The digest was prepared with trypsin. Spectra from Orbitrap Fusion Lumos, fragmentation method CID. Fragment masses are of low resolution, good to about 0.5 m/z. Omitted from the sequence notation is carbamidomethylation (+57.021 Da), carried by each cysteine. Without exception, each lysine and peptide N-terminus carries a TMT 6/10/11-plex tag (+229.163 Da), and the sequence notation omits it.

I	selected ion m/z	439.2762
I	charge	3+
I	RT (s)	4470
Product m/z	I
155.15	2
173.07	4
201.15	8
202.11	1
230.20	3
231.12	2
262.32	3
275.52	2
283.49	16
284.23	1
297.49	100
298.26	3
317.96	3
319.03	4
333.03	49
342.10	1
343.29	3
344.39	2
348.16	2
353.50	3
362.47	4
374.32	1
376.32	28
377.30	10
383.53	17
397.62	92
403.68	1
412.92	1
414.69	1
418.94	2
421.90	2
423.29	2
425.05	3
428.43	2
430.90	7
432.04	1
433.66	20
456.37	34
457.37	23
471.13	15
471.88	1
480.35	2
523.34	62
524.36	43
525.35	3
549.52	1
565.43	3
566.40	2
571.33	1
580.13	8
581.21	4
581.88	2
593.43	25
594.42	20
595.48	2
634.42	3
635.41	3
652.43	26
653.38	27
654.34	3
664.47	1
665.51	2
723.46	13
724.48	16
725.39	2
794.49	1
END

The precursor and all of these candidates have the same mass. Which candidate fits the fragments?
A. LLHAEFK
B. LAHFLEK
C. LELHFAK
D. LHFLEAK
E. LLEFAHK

Answer: A
Counting the matched b and y ions gives 15 for A, 5 for B, 6 for C, 5 for D and 5 for E.

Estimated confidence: very strong
Annotated peaks:
376.32  y1
523.34  y2
262.32  y2 2+
652.43  y3
723.46  y4
362.47  y4 2+
430.90  y5 2+
343.29  b1
456.37  b2
593.43  b3
297.49  b3 2+
664.47  b4
333.03  b4 2+
397.62  b5 2+
471.13  b6 2+
634.42  y3-H2O
635.41  y3-NH3
565.43  a3
433.66  precursor-H2O 3+
377.30  y1 iso1